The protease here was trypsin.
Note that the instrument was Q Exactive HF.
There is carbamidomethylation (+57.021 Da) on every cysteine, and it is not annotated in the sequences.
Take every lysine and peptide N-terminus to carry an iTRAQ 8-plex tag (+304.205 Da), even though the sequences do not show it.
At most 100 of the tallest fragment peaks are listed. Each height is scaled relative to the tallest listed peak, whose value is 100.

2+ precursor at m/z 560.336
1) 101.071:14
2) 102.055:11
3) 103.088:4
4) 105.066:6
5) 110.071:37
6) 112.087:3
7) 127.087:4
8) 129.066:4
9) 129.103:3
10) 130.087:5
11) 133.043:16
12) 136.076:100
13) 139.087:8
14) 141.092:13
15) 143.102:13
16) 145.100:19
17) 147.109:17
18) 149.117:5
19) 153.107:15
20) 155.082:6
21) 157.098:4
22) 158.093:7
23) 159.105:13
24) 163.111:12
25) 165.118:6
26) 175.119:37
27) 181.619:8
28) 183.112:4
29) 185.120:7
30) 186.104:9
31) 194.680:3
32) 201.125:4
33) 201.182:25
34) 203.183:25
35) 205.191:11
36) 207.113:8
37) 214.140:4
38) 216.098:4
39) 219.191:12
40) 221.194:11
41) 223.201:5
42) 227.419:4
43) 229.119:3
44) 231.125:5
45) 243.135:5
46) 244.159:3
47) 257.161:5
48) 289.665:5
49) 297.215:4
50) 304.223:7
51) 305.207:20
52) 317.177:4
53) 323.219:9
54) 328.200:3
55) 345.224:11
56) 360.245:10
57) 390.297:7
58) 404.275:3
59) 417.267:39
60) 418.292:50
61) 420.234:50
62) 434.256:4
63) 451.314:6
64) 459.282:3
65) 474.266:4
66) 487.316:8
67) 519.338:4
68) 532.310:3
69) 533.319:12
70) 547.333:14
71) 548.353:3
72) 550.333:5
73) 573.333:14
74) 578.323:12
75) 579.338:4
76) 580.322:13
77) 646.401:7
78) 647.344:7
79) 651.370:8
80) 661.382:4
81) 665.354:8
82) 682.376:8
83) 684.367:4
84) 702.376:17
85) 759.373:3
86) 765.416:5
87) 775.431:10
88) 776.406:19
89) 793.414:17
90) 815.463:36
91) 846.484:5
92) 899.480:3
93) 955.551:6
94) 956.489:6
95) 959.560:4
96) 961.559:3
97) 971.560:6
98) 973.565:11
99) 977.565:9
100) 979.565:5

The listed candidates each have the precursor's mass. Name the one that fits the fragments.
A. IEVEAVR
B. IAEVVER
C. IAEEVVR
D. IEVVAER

Answer: A (IEVEAVR). Matched b and y ions per candidate: 9 for A, 3 for B, 4 for C and 7 for D.

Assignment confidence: probable
Fragment ions: 102.055 = imm(E), 112.087 = imm(R-NH3), 158.093 = y(1)-NH3+, 175.119 = y(1)+, 257.161 = y(2)-NH3+, 328.200 = y(3)-NH3+, 345.224 = y(3)+, 390.297 = a(1)+, 418.292 = b(1)+, 474.266 = y(4)+, 519.338 = a(2)+, 547.333 = b(2)+, 573.333 = y(5)+, 646.401 = b(3)+, 684.367 = y(6)-H2O+, 702.376 = y(6)+, 846.484 = b(5)+